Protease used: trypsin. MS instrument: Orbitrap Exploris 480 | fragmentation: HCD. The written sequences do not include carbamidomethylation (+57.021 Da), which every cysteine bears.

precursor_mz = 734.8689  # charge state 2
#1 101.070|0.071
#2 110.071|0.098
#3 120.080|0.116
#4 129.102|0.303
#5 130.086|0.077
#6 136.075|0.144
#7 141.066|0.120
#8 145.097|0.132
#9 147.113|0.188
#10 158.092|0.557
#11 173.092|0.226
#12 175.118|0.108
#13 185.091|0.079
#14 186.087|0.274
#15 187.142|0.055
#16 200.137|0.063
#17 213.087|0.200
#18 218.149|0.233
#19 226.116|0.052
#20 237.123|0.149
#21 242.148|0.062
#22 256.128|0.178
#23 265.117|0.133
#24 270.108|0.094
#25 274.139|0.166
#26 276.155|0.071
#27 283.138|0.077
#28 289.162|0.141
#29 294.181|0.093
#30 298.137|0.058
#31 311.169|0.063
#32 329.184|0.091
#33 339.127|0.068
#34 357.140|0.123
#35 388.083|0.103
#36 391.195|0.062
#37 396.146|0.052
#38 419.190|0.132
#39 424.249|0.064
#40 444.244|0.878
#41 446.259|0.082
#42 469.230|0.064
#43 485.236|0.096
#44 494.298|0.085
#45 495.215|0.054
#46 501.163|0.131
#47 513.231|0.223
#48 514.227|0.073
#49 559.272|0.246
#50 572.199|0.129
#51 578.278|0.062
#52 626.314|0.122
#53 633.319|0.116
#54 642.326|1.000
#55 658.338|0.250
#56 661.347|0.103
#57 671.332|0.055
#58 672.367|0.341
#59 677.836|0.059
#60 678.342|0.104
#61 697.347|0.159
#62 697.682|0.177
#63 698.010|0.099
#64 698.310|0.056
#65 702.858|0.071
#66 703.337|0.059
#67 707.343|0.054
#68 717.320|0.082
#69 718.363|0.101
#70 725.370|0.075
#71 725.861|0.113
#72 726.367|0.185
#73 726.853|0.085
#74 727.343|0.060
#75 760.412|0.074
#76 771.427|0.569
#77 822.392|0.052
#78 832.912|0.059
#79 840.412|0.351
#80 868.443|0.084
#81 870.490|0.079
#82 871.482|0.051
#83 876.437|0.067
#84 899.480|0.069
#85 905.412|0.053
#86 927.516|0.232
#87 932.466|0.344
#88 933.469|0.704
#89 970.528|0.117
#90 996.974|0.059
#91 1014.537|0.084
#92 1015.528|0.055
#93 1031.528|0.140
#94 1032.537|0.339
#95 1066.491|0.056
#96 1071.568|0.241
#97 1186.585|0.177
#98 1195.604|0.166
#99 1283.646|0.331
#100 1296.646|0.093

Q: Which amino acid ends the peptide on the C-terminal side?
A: The residue is lysine (K).

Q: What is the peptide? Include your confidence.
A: NAPDGSGVIVDPEAK [99%]

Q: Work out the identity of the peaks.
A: {"129.102": "y1-H2O", "130.086": "y1-NH3", "147.113": "y1", "158.092": "a2", "186.087": "b2", "200.137": "y2-H2O", "218.149": "y2", "270.108": "PDG internal", "283.138": "b3", "298.137": "PEA internal", "329.184": "y3-H2O", "357.140": "PDGS internal", "444.244": "y4", "513.231": "PDGSGV internal", "559.272": "y5", "633.319": "y13-H2O++", "642.326": "y13++", "658.338": "y6", "677.836": "y14++", "698.310": "b8", "725.861": "parent-H2O++", "726.367": "parent-H2O++ isotope", "771.427": "y7", "870.490": "y8", "927.516": "y9", "1014.537": "y10", "1071.568": "y11", "1186.585": "y12", "1283.646": "y13"}

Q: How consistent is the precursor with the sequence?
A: The calculated m/z equals 734.8675; accordingly, the error equals +1.8 ppm.